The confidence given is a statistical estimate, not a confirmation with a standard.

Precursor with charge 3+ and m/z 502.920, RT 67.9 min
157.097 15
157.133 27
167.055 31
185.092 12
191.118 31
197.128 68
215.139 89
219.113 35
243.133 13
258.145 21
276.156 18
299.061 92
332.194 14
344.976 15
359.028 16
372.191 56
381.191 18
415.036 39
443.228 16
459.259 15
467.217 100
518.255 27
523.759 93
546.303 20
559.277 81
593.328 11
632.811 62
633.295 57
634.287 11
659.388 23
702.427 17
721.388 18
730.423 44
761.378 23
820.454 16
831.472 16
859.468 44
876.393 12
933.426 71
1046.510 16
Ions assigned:
332.194 → y3
518.255 → y5
761.378 → y7
381.191 → y7^2+
933.426 → y9
467.217 → y9^2+
559.277 → y11^2+
632.811 → y12^2+
243.133 → b2
1046.510 → b10
523.759 → b10^2+
372.191 → b3-H2O
443.228 → b4-H2O
215.139 → a2
191.118 → internal FA-CO
219.113 → internal FA
What it could be: {"EIFAIGDKDGENAK": "secure, 99%"}
Mods: none
Formula: C65H103N17O24
Calculated monoisotopic mass: 1505.7362 Da
Intensity explained: 53%
Cleavages seen: 7 of 13
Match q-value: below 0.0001
Species: Aquifex aeolicus
Order not fixed by the main ion series: E1-I2, A4-I5, G6-D7, K8-D9, N12-K14

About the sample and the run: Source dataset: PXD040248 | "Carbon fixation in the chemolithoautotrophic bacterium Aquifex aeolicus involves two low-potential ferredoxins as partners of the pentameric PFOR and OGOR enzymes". The material is from Aquifex aeolicus. Experimental condition: strain: VF5; material: cells; medium: SME mineral medium with thiosulfate under H2/CO2; time: late exponential phase; extract: total protein extract (5% SDS), S-Trap digestion. Peptides were produced with trypsin as the protease. Mass spectrometer: Q Exactive. Fragmentation method: HCD.